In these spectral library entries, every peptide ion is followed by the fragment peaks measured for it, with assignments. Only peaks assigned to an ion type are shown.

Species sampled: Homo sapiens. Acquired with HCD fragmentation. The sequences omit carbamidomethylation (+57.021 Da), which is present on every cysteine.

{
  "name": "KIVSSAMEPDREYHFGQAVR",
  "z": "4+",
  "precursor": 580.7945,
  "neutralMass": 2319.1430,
  "Mz": [110.072,120.081,136.076,143.118,157.109,158.093,159.077,159.113,169.097,171.113,175.119,185.165,187.108,203.086,213.161,214.192,224.176,225.159,228.098,242.187,246.110,256.130,261.091,274.140,274.188,301.130,313.259,323.245,324.229,328.201,333.155,345.179,345.225,356.193,449.217,473.284,530.307,545.262,586.351,631.831,660.353,677.375,737.864,798.359,867.907,903.424,946.946,990.452],
  "RelativeIntensity": [649,439,336,35,38,96,34,244,51,32,811,526,204,34,165,33,115,188,212,111,52,154,98,28,32,110,28,54,40,30,31,47,166,31,29,134,999,40,62,91,31,943,199,38,113,52,102,211],
  "ion": ["H immonium","F immonium","Y immonium","int AV-CO","y_1-H2O","y_1-NH3","int SA","int VS-CO","int VS-H2O","int AV","y_1","int IV-CO","int VS","int AM","int IV","a_2","b_2-H2O","b_2-NH3","int SSA-H2O","b_2","int SSA","int VSS-H2O","int ME","int VSS","y_2","int YH","a_3","b_3-H2O","b_3-NH3","y_3-NH3","int FGQ","int VSSA","y_3","int GQAV","int REY","y_4","y_5","y_9-NH3^2+","b_6","y_10^2+","y_6-NH3","y_6","y_12^2+","int PDREYH","y_14^2+","y_15^2+","y_16^2+","y_17^2+"]
}
Probability correct: 0.99

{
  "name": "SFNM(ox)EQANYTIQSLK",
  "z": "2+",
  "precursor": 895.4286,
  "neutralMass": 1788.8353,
  "Mz": [120.081,129.103,130.086,136.076,147.113,207.113,260.198,262.085,347.230,457.279,458.262,475.287,496.189,689.420,966.528,1037.568,1165.614,1294.669],
  "RelativeIntensity": [139,94,88,347,169,200,176,250,650,177,257,306,221,647,655,999,641,554],
  "ion": ["F immonium","y_1-H2O","y_1-NH3","Y immonium","y_1","a_2","y_2","int NM(ox)","y_3","y_4-H2O","y_4-NH3","y_4","b_4","y_6","y_8","y_9","y_10","y_11"]
}
Probability correct: 0.99

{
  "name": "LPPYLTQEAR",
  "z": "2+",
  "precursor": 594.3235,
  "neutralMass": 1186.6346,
  "Mz": [136.076,158.092,175.119,183.149,211.144,215.141,233.129,246.156,261.124,358.176,375.201,471.260,489.257,503.259,537.784,604.307,717.389,880.447,960.480,977.505,1074.564],
  "RelativeIntensity": [123,17,55,256,132,12,75,89,89,19,14,25,165,19,756,144,183,116,27,999,21],
  "ion": ["Y immonium","y_1-NH3","y_1","a_2","b_2","int LT","int PY-CO","y_2","int PY","y_3-NH3","y_3","b_4","y_8^2+","y_4","y_9^2+","y_5","y_6","y_7","y_8-NH3","y_8","y_9"]
}
Probability correct: 0.99

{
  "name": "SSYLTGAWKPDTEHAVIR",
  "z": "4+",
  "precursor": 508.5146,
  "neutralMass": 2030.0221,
  "Mz": [101.072,102.056,110.072,129.066,136.076,147.077,159.077,159.092,175.072,175.119,187.144,213.088,215.138,223.107,226.157,230.113,249.160,251.103,258.126,277.155,284.197,288.203,298.188,315.147,315.182,320.124,369.258,387.273,413.234,416.195,458.307,474.922,493.928,519.274,527.612,565.304,565.638,583.322,595.367,724.403,740.390,790.916,791.414,807.452,825.446,940.475,1037.538],
  "RelativeIntensity": [60,126,117,127,999,272,71,301,184,82,67,34,67,159,22,35,361,69,23,85,22,22,134,31,79,72,67,63,33,22,159,34,123,213,189,39,62,142,104,33,122,148,232,68,81,30,453],
  "ion": ["int GA-CO","E immonium","H immonium","int GA","Y immonium","a_2","int TG","W immonium","b_2","y_1","int LT-CO","int PD","int LT","int SY-CO","int KP","int TGA","int YL-CO","int SY","int AW","int YL","int AVI","y_2","y_5^2+","int GAW","int WK","b_3-H2O","y_3-H2O","y_3","y_7^2+","int TGAW","y_4","y_12^3+","y_13^3+","y_9^2+","y_14^3+","y_15^3+","y_15^3+ 13C","y_10^2+","y_5","y_6","y_13^2+","y_14^2+","y_14^2+ 13C","y_7-H2O","y_7","y_8","y_9"]
}
Probability correct: 0.99

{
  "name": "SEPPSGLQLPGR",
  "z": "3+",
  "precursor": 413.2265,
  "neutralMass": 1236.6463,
  "Mz": [155.084,157.100,158.095,165.103,167.121,175.122,185.095,189.090,195.117,215.117,217.086,224.106,232.144,242.116,242.153,264.139,282.150,312.171,314.141,329.198,339.173,355.204,442.285,452.257,483.261,511.301,527.255,537.239,553.320,555.250,570.345,580.318,650.326,740.448,796.395,827.489,924.541],
  "RelativeIntensity": [18,42,21,51,14,272,15,329,20,46,185,28,76,26,12,18,59,160,17,999,108,48,388,157,15,83,28,76,133,259,225,247,17,62,91,120,120],
  "ion": ["int PG","int PS-CO","y_1-NH3","y_3^2+","int PP-CO","y_1","int PS","a_2","int PP","y_2-NH3","b_2","int PSG-H2O","y_2","int PSG","int LQ","int PPS-H2O","int PPS","y_3-NH3","b_3","y_3","int PPSG","int PSGL","y_4","int PPSGL","int PSGLQ","y_10^2+","a_6","b_6-H2O","y_5-NH3","b_6","y_5","int PPSGLQ","b_7-H2O","y_7","b_8","y_8","y_9"]
}
Probability correct: 0.99